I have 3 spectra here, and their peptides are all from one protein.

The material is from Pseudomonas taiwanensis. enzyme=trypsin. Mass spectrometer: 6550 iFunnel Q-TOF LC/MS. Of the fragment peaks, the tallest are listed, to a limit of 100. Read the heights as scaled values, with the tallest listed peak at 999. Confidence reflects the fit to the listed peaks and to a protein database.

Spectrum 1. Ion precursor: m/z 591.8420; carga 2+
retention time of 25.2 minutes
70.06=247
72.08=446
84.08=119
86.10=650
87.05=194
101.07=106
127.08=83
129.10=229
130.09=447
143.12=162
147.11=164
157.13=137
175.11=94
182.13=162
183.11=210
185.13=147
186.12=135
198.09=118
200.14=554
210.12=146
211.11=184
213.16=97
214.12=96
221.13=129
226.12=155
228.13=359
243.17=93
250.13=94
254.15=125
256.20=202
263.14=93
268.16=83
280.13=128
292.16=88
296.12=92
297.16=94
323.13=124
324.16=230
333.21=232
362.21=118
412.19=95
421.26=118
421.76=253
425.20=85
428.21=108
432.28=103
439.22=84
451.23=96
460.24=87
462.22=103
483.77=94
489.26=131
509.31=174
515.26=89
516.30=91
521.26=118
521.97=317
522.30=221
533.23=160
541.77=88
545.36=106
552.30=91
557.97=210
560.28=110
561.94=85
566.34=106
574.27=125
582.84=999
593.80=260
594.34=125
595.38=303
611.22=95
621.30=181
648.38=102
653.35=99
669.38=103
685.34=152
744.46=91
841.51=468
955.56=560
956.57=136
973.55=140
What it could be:
- QVNPQALVSVK	confident
Peak assignments: {"P immonium": 70.06, "V immonium": 72.08, "L/I immonium": 86.10, "N immonium": 87.05, "a_1": 101.07, "y_1-H2O": 129.10, "y_1-NH3": 130.09, "y_1": 147.11, "int AL-CO": 157.13, "int AL": 185.13, "int VN-CO": 186.12, "a_2": 200.14, "b_2-H2O": 210.12, "b_2-NH3": 211.11, "int LV": 213.16, "int VN": 214.12, "b_2": 228.13, "b_3-H2O": 324.16, "y_3": 333.21, "y_8++": 421.26, "y_4": 432.28, "b_4": 439.22, "int PQALV": 509.31, "y_5": 545.36, "precursor-H2O++": 582.84, "b_6-NH3": 621.30, "y_7": 744.46, "y_8": 841.51, "y_9": 955.56}

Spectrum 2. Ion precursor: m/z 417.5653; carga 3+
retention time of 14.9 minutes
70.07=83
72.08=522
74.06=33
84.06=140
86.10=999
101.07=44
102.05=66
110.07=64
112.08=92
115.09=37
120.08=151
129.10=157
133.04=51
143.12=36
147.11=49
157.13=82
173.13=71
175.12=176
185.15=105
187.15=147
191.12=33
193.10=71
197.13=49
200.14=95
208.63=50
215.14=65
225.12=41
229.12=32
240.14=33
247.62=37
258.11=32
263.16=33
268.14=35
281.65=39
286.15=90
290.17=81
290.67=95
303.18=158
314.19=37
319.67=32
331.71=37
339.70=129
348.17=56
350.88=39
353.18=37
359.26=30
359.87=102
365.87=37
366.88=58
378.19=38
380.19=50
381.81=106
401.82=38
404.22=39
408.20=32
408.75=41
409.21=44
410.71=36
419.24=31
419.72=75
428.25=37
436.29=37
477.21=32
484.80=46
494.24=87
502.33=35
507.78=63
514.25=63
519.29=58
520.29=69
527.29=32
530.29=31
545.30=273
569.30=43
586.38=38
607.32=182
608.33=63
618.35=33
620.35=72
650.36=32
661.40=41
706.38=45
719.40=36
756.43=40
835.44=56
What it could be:
- LNHELVEIQR	confident
Peak assignments: {"V immonium": 72.08, "L/I immonium": 86.10, "Q immonium": 101.07, "E immonium": 102.05, "H immonium": 110.07, "y_1": 175.12, "a_2": 200.14, "y_3++": 208.63, "int VE": 229.12, "b_4++": 247.62, "y_2-NH3": 286.15, "y_2": 303.18, "b_3-NH3": 348.17, "int HEL": 380.19, "b_7-H2O++": 409.21, "b_4-NH3": 477.21, "b_4": 494.24, "y_4-H2O": 527.29, "y_4": 545.30, "y_9++": 569.30, "b_5": 607.32, "b_6": 706.38, "b_7": 835.44}

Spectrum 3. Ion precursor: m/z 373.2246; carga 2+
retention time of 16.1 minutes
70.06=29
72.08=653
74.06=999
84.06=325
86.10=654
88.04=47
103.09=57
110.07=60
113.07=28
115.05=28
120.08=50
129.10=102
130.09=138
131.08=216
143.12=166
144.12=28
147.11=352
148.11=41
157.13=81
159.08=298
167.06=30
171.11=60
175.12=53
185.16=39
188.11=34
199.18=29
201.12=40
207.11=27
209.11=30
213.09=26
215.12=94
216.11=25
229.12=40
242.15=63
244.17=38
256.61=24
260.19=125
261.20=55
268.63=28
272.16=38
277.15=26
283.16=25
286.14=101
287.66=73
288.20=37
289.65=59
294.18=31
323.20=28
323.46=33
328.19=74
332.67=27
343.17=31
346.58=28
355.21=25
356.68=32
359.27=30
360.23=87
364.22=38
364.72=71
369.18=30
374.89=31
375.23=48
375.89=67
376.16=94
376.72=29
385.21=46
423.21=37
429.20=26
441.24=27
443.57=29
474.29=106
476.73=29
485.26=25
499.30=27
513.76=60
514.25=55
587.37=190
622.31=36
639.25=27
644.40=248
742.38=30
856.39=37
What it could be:
- TGLDVIK	confident
Peak assignments: {"V immonium": 72.08, "a_1": 74.06, "L/I immonium": 86.10, "y_1-H2O": 129.10, "a_2": 131.08, "int GL-CO": 143.12, "y_1": 147.11, "b_2": 159.08, "int GL": 171.11, "a_3": 244.17, "y_2": 260.19, "b_3": 272.16, "int GLD": 286.14, "int LDV": 328.19, "y_3": 359.27, "precursor-H2O++": 364.22, "b_4-H2O": 369.18, "int GLDV": 385.21, "y_4": 474.29, "y_5": 587.37, "y_6": 644.40}

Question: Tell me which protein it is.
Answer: Glutamate synthase [NADPH] large chain (gltB, A0A7L9GK81).

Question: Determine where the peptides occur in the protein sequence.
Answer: QVNPQALVSVK (988-998), TGLDVIK (1074-1080), LNHELVEIQR (1407-1416).

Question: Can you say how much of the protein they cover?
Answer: The peptides cover 28 of the 1481 residues, i.e. 2%.